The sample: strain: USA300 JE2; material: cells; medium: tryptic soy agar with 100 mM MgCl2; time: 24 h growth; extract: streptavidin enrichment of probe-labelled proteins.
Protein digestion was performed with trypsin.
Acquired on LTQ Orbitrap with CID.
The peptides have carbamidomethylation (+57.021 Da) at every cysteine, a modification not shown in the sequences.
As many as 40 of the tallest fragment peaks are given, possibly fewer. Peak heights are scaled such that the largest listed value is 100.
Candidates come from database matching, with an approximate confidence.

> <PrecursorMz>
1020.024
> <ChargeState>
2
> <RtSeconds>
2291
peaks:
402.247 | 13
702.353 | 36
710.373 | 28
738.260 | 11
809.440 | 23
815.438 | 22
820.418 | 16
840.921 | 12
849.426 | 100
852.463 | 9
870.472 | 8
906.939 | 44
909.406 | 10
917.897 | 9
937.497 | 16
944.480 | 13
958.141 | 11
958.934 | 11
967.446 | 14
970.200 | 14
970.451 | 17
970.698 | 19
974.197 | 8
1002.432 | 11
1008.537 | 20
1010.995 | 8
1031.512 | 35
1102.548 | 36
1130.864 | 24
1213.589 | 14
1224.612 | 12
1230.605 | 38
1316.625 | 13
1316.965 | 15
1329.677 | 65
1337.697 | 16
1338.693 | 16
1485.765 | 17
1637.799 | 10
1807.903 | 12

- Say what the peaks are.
  y4 402.247; y7 702.353; y8 815.438; y9 944.480; y10 1031.512; y11 1102.548; y12 1230.605; y13 1329.677; y15 1485.765; y17(2+) 849.426; y18(2+) 906.939; b7 710.373; b8 809.440; b9 937.497; b10 1008.537; b12 1224.612; b13 1337.697; b16 1637.799; b18 1807.903; y12-NH3 1213.589; y17-NH3(2+) 840.921; b13 iso1 1338.693

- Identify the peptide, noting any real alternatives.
  IIDPDGVVQASEINADGIGR
Estimated confidence: 99%